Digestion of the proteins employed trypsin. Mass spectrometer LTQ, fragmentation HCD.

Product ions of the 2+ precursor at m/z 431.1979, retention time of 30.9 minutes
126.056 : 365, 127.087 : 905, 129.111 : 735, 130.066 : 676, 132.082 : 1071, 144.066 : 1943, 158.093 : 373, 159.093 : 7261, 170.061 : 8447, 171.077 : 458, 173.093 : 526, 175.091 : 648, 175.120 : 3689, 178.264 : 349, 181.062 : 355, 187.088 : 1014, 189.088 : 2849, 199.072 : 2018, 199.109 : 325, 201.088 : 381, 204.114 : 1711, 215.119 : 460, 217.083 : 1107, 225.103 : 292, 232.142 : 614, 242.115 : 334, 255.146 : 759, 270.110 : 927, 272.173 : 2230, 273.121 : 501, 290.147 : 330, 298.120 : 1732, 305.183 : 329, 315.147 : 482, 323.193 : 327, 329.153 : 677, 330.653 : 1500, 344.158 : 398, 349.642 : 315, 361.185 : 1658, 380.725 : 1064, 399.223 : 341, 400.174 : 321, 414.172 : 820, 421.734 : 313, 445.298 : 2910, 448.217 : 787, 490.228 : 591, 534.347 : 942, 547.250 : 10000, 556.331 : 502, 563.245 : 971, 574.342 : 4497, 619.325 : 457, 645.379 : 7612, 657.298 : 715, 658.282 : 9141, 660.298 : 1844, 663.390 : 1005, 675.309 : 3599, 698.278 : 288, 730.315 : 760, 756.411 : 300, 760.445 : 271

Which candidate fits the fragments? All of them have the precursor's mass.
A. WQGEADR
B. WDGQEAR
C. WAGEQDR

The answer is A. Looking at matched b and y ions, we get 7 for A, 2 for B and 5 for C.

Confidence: high
Annotated peaks: 158.09 (y1-NH3), 159.09 (immonium W), 173.09 (int EA-CO), 175.12 (y1), 201.09 (int EA), 273.12 (y2-NH3), 290.15 (y2), 298.12 (b2-NH3), 315.15 (b2), 329.15 (y6-H2O++), 344.16 (y3-NH3), 361.19 (y3), 490.23 (y4), 547.25 (y5), 657.30 (y6-H2O), 658.28 (y6-NH3), 675.31 (y6)